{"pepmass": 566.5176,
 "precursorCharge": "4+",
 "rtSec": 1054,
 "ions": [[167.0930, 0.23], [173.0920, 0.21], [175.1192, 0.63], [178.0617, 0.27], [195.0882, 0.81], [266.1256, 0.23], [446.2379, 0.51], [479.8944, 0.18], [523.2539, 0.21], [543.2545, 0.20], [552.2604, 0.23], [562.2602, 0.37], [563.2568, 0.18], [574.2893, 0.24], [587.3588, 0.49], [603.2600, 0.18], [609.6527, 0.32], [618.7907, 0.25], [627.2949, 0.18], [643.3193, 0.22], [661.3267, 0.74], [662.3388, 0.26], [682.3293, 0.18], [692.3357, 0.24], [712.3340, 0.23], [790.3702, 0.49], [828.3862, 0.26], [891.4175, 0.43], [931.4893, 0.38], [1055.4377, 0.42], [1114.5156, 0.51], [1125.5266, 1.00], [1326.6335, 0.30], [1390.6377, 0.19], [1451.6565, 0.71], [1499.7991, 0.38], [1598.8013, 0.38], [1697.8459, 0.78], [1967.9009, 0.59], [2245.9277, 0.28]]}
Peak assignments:
  167.0930 a2
  173.0920 int TA
  175.1192 y1
  195.0882 b2
  266.1256 int HQ
  446.2379 y4
  552.2604 y14^3
  562.2602 precursor-17^4
  563.2568 y10^2
  574.2893 y5
  618.7907 y11-17^2
  627.2949 y11^2
  643.3193 y6-18
  661.3267 y6
  692.3357 b7-18
  790.3702 y7
  891.4175 y8
  1125.5266 y10
  1390.6377 y12
  1967.9009 y17
Interpretation: GHTAELTYHQPHTESQGVDR, probability 0.99
Elemental formula: C95H143N31O34
Precursor error: -0.0 ppm
Intensity explained: 54%
Bond coverage: 12 of 19
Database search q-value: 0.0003
Observed mass: 2262.041 Da
Order not fixed by the main ion series: G1-H2, A4-L6, T7-Y8, P11-H12, G17-D19

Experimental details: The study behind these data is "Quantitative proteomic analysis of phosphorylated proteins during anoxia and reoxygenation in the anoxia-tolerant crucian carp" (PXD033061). Origin (species): Carassius carassius. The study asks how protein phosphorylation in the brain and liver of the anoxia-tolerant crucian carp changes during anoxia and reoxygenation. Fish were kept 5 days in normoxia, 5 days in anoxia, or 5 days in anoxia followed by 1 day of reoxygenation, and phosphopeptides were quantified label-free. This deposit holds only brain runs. The sample: material: brain; extract: phosphopeptides (TiO2 enrichment). Digest: trypsin. Spectra from Q Exactive.